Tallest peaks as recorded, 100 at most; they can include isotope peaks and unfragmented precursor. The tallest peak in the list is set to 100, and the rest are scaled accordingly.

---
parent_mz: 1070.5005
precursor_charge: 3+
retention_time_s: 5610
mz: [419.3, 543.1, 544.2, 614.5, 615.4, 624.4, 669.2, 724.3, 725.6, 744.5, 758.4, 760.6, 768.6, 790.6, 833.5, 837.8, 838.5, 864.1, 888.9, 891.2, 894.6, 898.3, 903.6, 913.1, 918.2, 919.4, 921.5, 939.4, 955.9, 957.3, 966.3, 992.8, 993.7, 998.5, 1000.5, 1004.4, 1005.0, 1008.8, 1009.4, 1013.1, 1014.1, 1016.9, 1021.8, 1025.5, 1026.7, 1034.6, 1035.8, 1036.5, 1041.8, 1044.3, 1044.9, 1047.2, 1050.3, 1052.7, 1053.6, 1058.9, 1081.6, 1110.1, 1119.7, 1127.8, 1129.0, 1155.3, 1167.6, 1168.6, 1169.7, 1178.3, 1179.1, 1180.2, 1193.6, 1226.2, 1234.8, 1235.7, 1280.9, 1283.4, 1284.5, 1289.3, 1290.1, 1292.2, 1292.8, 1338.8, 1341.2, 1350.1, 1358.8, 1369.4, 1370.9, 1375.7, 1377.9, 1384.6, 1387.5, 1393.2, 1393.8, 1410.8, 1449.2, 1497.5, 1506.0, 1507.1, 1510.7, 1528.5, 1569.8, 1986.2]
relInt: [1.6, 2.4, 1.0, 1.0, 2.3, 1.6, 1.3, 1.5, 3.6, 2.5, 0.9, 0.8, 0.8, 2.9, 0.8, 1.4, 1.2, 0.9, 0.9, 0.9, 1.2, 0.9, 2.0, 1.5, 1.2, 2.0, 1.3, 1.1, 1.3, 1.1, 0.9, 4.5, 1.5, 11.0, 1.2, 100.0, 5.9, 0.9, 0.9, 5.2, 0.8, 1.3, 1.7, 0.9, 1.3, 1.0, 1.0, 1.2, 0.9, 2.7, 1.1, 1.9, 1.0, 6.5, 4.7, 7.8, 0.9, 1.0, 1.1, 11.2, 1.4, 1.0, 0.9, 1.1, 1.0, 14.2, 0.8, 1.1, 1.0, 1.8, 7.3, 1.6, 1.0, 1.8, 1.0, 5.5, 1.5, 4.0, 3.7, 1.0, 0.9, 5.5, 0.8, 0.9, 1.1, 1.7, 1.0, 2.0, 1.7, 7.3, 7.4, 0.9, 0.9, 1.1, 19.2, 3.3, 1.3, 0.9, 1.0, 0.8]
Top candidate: QAPQSDDLTNDSNEDEIEQSLK[Label:13C(6)15N(2)]EPVTYK[Label:13C(6)15N(2)]
Estimated confidence: 0.99
Mods: a heavy SILAC label on K22 and a heavy SILAC label on K28
Chemical formula: C121[13C]12H209N31[15N]4O56
Calculated monoisotopic mass: 3208.4866 Da
Error: -2.2 ppm
Bond coverage: 11 of 27
Source protein: Lysostaphin resistance protein A (lyrA, A0A0H3KA40)
Taxon: Staphylococcus aureus
Order not shown by the fragments: Q1-A2, P3-Q4, N10-D11, S12-D15, E16-K22, P24-K28
Peak labels: y5 = 615.4 | y6 = 744.5 | y13++ = 790.6 | y15-H2O++ = 903.6 | y26-H2O+++ or y26-NH3+++ = 998.5 | y26+++ = 1004.4 | y17++ = 1013.1 | y19++ = 1127.8 | y20++ = 1178.3 | y21++ = 1234.8 | b23-H2O++ = 1289.3 | y22++ = 1292.2 | y23++ = 1350.1 | y24++ = 1393.2 | y26++ = 1506.0

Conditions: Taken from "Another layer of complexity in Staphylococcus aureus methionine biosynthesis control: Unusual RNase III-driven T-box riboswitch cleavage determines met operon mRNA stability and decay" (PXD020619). Material from Staphylococcus aureus subsp. aureus str. Newman was analysed. Proteolytic enzyme: trypsin. Fragment ions were generated by CID. Fragment masses are of low resolution, good to about 0.5 m/z.